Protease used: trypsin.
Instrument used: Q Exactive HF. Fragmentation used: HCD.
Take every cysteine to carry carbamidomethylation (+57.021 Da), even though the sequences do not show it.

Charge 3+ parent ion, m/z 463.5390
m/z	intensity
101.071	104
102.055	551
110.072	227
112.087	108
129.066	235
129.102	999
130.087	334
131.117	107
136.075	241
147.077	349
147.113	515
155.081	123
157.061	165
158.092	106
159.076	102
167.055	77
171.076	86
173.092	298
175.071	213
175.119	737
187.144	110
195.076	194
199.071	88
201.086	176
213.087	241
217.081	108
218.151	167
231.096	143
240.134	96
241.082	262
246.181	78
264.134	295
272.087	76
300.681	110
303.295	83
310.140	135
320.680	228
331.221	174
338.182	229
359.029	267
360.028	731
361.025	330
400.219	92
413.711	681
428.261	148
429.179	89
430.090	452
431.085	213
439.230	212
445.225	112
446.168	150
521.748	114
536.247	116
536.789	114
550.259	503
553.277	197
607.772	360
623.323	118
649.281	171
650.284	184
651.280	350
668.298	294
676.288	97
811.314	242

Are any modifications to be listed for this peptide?
No, none to report.

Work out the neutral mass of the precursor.
1387.595 Da, calculated as (m/z − 1.00728) × 3.

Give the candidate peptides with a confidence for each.
SSDGGSEEPPDRR
Posterior probability: 99%
Other contenders: n/a

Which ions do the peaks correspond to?
y_1: 175.119
Imm-E: 102.055
y_10++: 550.259
y_11++: 607.772
a_2: 147.077
y_5++: 320.680
b_2: 175.071
y_2: 331.221
b_2-H2O: 157.061
internal-PPD: 310.140
y_5-NH3: 623.323
y_9++: 521.748
Imm-R-NH3: 112.087
y_1-NH3: 158.092
b_3-H2O: 272.087